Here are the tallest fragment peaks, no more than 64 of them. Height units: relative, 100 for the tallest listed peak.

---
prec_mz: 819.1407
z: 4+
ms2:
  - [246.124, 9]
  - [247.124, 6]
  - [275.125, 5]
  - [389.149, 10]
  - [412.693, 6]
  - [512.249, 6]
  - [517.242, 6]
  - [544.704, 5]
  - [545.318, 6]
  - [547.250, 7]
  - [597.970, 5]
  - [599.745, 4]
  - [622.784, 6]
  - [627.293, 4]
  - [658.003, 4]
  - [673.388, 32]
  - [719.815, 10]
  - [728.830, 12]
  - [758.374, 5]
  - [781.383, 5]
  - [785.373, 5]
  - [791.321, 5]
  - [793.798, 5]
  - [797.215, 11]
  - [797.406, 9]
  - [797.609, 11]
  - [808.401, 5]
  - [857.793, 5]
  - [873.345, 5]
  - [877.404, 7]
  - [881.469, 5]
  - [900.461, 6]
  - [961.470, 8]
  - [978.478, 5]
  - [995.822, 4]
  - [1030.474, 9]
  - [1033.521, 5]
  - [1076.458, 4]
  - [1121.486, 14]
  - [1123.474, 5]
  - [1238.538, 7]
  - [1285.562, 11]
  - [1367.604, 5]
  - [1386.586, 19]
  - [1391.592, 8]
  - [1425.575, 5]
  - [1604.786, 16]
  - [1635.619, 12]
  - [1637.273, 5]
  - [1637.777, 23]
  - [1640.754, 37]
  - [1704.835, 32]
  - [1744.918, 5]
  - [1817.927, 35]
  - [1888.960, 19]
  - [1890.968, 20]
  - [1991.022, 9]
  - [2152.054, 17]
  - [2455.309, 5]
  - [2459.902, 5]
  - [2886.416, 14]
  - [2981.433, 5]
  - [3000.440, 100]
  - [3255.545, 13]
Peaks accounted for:
  246.124 a2
  389.149 b3
  627.293 b5-NH3
  673.388 y6
  719.815 b12-H2O²⁺
  728.830 b12²⁺
  785.373 b13²⁺
  877.404 y23³⁺
  900.461 y16-H2O²⁺
  961.470 b8
  1121.486 b9
  1367.604 b11-H2O
  1637.273 p²⁺
  1704.835 y15
  1817.927 y16
  1888.960 y17
  3000.440 y26
Matches: {"C(cam)IDVRPGYC(cam)YTALTN(deam)GRC(cam)SNQLPQSITK": "25%", "C(cam)IDVRPGYC(cam)YTALTNGRC(cam)SN(deam)QLPQSITK": "10%"}
Precursor neutral mass: 3272.534 Da

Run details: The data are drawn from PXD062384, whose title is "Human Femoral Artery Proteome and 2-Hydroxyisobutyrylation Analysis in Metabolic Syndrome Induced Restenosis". Derived from Homo sapiens. Proteolysis was carried out with trypsin. The instrument was timsTOF Pro. Fragments with a clear isotope pattern were recalculated as singly charged ions.